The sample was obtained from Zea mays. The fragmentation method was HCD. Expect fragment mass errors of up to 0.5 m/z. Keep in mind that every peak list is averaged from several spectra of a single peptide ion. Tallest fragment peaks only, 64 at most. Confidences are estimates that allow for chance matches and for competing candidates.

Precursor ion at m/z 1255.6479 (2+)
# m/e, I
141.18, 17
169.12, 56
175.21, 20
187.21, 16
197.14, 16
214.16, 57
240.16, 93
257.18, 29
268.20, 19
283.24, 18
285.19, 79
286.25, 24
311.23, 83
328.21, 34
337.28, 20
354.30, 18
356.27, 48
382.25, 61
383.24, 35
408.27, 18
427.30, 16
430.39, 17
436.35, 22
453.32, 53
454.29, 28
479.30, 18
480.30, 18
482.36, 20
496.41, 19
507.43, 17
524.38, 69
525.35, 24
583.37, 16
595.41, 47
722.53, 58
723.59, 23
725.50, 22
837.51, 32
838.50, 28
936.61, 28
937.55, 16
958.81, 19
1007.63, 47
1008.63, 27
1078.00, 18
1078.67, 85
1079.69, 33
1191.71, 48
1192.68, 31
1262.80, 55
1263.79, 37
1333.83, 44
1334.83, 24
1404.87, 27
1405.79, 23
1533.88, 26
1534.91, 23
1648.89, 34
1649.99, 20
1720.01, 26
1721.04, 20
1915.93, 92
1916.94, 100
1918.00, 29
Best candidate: AAAAAPAAPVADEAAALAAVDYEALAR
Estimated confidence: 99%
Modified residues: none | Elemental formula: C110H176N30O37 | Monoisotopic mass: 2509.2813 Da | Cleavages seen: 20 of 26 | Order taken from the database: P9-V10, Y22-E23, A24-A26
Fragment ions: 175.21 y1, 430.39 y4, 722.53 y6, 837.51 y7, 936.61 y8, 1007.63 y9, 1078.67 y10, 1191.71 y11, 1262.80 y12, 1333.83 y13, 1404.87 y14, 1533.88 y15, 1648.89 y16, 1720.01 y17, 1915.93 y19, 958.81 y19^2, 1078.00 y22^2, 214.16 b3, 285.19 b4, 356.27 b5, 453.32 b6, 524.38 b7, 595.41 b8, 197.14 b3-NH3, 268.20 b4-NH3, 436.35 b6-NH3, 257.18 a4, 496.41 a7, 525.35 b7 M+1, 723.59 y6 M+1, 937.55 y8 M+1, 1008.63 y9 M+1, 1079.69 y10 M+1, 1192.68 y11 M+1, 1263.79 y12 M+1, 1334.83 y13 M+1, 1405.79 y14 M+1, 1534.91 y15 M+1, 1649.99 y16 M+1, 1721.04 y17 M+1, 1916.94 y19 M+1